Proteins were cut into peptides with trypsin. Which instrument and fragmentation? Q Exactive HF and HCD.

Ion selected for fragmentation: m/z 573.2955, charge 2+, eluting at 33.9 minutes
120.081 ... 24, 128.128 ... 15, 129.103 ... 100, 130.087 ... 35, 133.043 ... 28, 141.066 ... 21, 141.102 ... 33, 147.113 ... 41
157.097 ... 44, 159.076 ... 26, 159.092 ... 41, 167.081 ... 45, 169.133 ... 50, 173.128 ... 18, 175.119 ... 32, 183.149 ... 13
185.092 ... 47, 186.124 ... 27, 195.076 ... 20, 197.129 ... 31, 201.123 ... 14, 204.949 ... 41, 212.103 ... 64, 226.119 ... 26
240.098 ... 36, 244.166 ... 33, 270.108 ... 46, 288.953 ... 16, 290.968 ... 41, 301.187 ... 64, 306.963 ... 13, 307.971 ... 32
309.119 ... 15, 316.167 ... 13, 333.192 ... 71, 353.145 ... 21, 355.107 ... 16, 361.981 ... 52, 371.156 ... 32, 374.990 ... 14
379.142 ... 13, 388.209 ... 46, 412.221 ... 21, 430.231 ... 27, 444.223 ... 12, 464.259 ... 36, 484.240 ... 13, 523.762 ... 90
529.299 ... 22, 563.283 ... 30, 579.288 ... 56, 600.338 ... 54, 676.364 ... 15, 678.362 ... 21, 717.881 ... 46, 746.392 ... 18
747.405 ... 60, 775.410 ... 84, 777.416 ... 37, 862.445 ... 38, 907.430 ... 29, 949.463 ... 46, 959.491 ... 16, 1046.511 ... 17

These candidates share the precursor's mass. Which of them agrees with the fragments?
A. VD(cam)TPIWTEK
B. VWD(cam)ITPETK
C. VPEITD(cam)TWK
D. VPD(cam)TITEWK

The answer is D.

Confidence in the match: 90%
Fragment ions: 129.103 [y1-H2O+], 523.762 [y8++], 333.192 [y2+], 169.133 [a2+], 949.463 [y7+], 147.113 [y1+], 159.092 [imm W], 777.416 [y6+], 130.087 [y1-NH3+], 371.156 [int. PD(cam)T], 197.129 [b2+], 563.283 [y4+], 353.145 [int. PD(cam)T-H2O], 1046.511 [y8+], 676.364 [y5+], 316.167 [y2-NH3+], 484.240 [int. PD(cam)TI], 444.223 [y3-H2O+]